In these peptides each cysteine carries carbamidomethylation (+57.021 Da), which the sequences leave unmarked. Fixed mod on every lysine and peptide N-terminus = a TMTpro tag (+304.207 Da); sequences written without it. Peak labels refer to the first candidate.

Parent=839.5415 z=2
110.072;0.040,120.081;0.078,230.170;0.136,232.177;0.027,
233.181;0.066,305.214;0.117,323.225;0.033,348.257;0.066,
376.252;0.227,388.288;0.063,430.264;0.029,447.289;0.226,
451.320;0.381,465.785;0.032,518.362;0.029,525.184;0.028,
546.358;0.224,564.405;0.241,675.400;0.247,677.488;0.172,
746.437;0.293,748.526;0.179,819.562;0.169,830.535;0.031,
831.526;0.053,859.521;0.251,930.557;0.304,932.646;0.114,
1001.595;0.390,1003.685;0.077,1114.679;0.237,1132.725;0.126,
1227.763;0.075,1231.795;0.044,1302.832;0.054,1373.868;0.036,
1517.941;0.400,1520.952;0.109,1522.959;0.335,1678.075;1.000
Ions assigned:
451.320  y1 +K
564.405  y2 +L
677.488  y3 +L
748.526  y4 +A
819.562  y5 +A
932.646  y6 +L
1003.685  y7 +A
1132.725  y8 +E
1231.795  y9 +V
1302.832  y10 +A
376.252  b1 +A
447.289  b2 +A
546.358  b3 +V
675.400  b4 +E
746.437  b5 +A
859.521  b6 +L
930.557  b7 +A
1001.595  b8 +A
1114.679  b9 +L
1227.763  b10 +L
348.257  a1
518.362  a3
831.526  a6
830.535  precursor-H2O++
1678.075  precursor
305.214  cleaved tag
Peptide matches:
- AAVEALAALLK	near certain
Formula: C65[13C]14H138N14[15N]4O20
Theoretical neutral mass: 1677.0686 Da
Error: -0.1 ppm
Explained intensity: 79%
Cleavages seen: 10 of 10
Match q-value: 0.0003
Source protein: tubulin-glutamate carboxypeptidase (AGBL1, A0A9F2R0Q7)
Neutral mass: 1677.068 Da
Order not shown by the fragments: none

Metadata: The sample is from Python bivittatus. Experimental condition: material: heart ventricle tissue; mixed: pooled feeding timepoints (TMT multiplex). Peptides were produced with trypsin as the protease. Instrument: Q Exactive HF-X. These are deconvoluted peaks, so an ion of higher charge, the precursor included, can appear at its 1+ m/z.